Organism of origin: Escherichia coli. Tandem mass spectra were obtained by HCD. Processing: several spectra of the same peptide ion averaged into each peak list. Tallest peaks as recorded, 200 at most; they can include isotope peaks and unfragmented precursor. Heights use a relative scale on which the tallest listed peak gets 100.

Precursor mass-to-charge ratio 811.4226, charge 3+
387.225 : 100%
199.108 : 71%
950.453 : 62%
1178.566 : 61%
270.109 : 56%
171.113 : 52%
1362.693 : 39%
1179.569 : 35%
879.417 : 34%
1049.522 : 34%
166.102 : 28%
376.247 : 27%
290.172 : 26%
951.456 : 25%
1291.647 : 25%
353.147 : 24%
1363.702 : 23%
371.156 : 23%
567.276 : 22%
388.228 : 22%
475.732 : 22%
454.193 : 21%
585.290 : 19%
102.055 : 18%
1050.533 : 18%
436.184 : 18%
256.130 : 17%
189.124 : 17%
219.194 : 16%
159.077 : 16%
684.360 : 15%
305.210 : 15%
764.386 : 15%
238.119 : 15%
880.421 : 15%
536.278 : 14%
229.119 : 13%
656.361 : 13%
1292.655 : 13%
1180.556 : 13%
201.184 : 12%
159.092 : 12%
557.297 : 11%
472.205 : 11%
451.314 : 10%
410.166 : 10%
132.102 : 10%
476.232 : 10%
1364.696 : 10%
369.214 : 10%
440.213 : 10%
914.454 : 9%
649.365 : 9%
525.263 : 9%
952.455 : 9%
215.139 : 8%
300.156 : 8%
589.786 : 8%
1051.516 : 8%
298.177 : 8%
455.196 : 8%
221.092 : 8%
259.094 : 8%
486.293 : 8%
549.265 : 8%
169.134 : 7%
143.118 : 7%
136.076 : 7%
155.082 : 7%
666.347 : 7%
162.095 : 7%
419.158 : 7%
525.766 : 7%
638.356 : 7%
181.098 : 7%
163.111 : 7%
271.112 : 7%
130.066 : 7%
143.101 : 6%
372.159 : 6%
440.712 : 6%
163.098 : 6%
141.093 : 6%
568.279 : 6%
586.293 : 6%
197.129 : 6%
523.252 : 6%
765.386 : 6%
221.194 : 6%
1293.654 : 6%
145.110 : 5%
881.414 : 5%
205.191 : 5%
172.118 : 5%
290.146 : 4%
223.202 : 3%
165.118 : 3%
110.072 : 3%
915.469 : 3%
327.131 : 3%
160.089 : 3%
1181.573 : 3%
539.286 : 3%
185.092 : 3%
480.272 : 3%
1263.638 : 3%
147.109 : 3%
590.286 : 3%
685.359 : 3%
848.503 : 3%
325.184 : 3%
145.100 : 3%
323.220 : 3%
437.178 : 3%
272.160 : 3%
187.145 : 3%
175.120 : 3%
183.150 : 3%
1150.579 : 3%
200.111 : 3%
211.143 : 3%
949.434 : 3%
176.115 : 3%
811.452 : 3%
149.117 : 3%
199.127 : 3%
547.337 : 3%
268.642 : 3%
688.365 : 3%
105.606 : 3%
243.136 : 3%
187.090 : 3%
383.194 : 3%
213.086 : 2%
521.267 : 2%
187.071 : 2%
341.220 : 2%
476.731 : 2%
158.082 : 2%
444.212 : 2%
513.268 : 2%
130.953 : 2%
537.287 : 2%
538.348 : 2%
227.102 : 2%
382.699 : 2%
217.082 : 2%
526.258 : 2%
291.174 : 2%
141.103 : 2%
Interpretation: (+304.21)-AC(+57.02)LDDAVELAPGDTTLVPTGL
Assignment confidence: high, 99%
Modified residues: an iTRAQ 8-plex tag on the N-terminus and carbamidomethylation on C2
Calculated monoisotopic mass: 2431.2459 Da
Backbone bonds with an ion: 15 of 20
Residues whose order the peaks leave open: P11-L16
Peak assignments: 102.06 imm. E; 132.10 y1; 171.11 y2-H2O; 172.12 y2-H2O isotope; 189.12 y2; 238.12 int. PTG-H2O; 256.13 int. PTG; 270.11 int. PGD; 271.11 int. PGD isotope; 272.16 y3-H2O; 290.17 y3; 291.17 y3 isotope; 298.18 int. VPT; 300.16 int. AVE; 305.21 intact tag; 369.21 y4-H2O; 371.16 int. PGDT; 372.16 int. PGDT isotope; 376.25 b1; 387.23 y4; 388.23 y4 isotope; 472.21 int. PGDTT; 486.29 y5; 536.28 b2; 537.29 b2 isotope; 585.29 int. PGDTTL; 586.29 int. PGDTTL isotope; 649.37 b3; 764.39 b4; 765.39 b4 isotope; 879.42 b5; 880.42 b5 isotope; 881.41 b5 2nd isotope; 950.45 b6; 951.46 b6 isotope; 952.46 b6 2nd isotope; 1049.52 b7; 1050.53 b7 isotope; 1150.58 a8; 1178.57 b8; 1179.57 b8 isotope; 1180.56 b8 2nd isotope; 1181.57 b8 3rd isotope; 1263.64 a9; 1291.65 b9; 1292.66 b9 isotope; 1293.65 b9 2nd isotope; 1362.69 b10; 1363.70 b10 isotope; 1364.70 b10 2nd isotope